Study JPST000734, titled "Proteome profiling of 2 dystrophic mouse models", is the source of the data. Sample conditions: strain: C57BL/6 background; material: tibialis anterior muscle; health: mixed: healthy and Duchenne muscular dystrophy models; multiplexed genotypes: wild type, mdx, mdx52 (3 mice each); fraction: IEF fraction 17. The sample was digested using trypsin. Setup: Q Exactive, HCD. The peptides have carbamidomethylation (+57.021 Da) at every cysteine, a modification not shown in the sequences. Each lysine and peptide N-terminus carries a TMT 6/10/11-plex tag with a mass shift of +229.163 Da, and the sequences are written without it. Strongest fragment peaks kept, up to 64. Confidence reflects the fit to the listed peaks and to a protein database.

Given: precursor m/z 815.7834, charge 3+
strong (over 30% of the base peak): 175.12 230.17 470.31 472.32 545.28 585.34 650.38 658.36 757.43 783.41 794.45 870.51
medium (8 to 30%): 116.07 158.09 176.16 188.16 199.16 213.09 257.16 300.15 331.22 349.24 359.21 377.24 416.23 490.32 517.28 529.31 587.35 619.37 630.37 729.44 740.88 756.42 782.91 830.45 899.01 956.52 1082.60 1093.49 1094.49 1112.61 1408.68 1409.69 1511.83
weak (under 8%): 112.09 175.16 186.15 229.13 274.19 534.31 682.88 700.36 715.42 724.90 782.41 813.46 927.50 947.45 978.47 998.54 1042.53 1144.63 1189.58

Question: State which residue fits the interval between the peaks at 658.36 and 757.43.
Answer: The two peaks differ by 99.07; this matches valine (V), residue mass 99.07.

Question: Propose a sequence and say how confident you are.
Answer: EGELVLPDLEKDDM[Oxidation]IVR
Estimated probability: 0.99

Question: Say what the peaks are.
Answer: 175.12 y1, 274.19 y2, 534.31 y4, 359.21 b1, 416.23 b2, 545.28 b3, 658.36 b4, 757.43 b5, 870.51 b6, 1082.60 b8, 899.01 b12(2+), 956.52 b13(2+), 158.09 y1-17, 257.16 y2-17, 470.31 y4-64, 585.34 y5-64, 700.36 y6-64, 1511.83 y11-64, 331.22 a1, 517.28 a3, 630.37 a4, 729.44 a5, 794.45 p-64(3+), 300.15 internal GEL, 715.42 internal DLEK, 927.50 internal PDLEKD, 112.09 imm(R-17), 230.17 tag ion

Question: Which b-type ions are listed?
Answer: b1, b2, b3, b4, b5, b6, b8, b12 and b13.